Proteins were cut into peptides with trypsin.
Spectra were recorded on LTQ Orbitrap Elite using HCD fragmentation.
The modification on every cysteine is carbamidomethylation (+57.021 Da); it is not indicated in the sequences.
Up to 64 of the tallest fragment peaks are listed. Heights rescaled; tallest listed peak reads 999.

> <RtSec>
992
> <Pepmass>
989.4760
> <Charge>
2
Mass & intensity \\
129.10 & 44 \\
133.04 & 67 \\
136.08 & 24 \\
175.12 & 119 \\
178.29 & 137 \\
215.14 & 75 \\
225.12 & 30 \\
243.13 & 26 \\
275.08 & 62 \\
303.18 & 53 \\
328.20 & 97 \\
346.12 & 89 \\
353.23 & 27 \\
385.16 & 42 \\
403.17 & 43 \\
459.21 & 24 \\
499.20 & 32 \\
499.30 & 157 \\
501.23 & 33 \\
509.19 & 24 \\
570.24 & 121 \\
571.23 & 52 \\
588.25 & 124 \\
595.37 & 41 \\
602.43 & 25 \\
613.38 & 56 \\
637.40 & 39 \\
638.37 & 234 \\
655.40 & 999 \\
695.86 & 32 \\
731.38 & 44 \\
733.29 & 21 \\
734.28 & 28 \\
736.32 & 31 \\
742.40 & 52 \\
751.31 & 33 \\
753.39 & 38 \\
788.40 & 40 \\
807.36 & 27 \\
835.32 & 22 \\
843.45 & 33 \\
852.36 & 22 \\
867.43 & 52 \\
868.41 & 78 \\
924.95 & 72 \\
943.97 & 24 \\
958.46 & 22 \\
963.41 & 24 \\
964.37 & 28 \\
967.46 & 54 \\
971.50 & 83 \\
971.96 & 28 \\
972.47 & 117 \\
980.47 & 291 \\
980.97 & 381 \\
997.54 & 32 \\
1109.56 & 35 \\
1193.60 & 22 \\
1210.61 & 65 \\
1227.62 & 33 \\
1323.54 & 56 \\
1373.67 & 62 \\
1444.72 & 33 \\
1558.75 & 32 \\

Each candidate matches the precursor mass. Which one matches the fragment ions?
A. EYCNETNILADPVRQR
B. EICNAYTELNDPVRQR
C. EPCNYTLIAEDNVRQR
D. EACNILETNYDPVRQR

The answer is B.

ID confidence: confident, 99%
Annotation:
133.04,immonium C(cam)
136.08,immonium Y
175.12,y1
215.14,a2
225.12,b2-H2O
243.13,b2
275.08,internal CN
303.18,y2
346.12,internal CNA
353.23,internal PVR
385.16,b3-H2O
403.17,b3
499.20,b4-H2O
509.19,internal CNAY
570.24,b5-H2O
588.25,b5
638.37,y5-NH3
655.40,y5
695.86,y11++
731.38,y12++
733.29,b6-H2O
734.28,b6-NH3
751.31,b6
753.39,y6-NH3
788.40,y13++
835.32,b7-NH3
852.36,b7
867.43,y7-NH3
868.41,y14++
924.95,y15++
964.37,b8-NH3
980.47,p-H2O++
980.97,p-NH3++
1109.56,y9-NH3
1210.61,y10-NH3
1323.54,b11
1373.67,y11-NH3
1444.72,y12-NH3
1558.75,y13-NH3